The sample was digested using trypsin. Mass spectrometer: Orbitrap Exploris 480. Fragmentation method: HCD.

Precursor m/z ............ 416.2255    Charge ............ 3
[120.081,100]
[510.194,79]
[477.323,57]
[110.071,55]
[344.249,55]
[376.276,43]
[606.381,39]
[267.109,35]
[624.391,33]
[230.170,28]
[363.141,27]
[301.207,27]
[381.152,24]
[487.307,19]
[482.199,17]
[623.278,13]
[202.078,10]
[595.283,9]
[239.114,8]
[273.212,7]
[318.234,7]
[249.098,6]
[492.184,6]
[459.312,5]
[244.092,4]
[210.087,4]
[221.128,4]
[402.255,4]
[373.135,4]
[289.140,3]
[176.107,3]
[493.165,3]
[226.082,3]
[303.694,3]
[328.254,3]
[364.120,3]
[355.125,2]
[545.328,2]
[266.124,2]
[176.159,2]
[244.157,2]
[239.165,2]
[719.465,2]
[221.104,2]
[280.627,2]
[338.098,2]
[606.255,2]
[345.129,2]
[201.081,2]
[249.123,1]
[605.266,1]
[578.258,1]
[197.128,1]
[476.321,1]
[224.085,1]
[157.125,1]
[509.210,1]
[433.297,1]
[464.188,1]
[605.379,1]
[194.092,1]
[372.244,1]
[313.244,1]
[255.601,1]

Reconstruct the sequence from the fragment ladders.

The 3+ precursor at m/z 416.2255 corresponds to a neutral mass of 1245.655 Da.

With water plus a proton (19.018) as the starting point, the y ladder from the C-terminus reads:
y1 376.276: +357.258 = K(+229.16)
y2 477.323: +101.047 = T
y3 624.391: +147.068 = F
Whole peptide (MH+) minus the last y ion: 622.27 = an unread stretch

b series, read from the N-terminus, beginning at a proton (1.007):
b2 267.109: +266.102 = possibly E + H (order not shown)
b3 381.152: +114.043 = N
b4 510.194: +129.042 = E
b5 623.278: +113.084 = L/I
Remaining mass between the last b ion and MH+ - H2O: 605.37 = an unread stretch

Result: [gap 266.102]NELFTK[+229.1629], incomplete where a mass is shown. L = Leu or Ile.

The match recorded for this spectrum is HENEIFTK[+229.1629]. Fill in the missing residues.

266.102 = HE (calculated 266.102)
Total: 1245.656 Da calculated, 1245.655 Da from the precursor.

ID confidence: 99%
Assigned peaks:
110.071 immonium H
120.081 immonium F
221.128 int(FT-CO)
226.082 int(EN-H2O)
230.170 intact tag
239.114 a2
239.165 y2++
244.092 int(EN)
249.098 b2-H2O
249.123 int(FT)
255.601 b4++
267.109 b2
303.694 y3-H2O++
355.125 int(ENE-H2O)
363.141 b3-H2O
373.135 int(ENE)
376.276 y1
381.152 b3
459.312 y2-H2O
477.323 y2
482.199 a4
492.184 b4-H2O
493.165 b4-NH3
510.194 b4
595.283 a5
605.266 b5-H2O
606.255 b5-NH3
606.381 y3-H2O
623.278 b5
624.391 y3
719.465 y4-H2O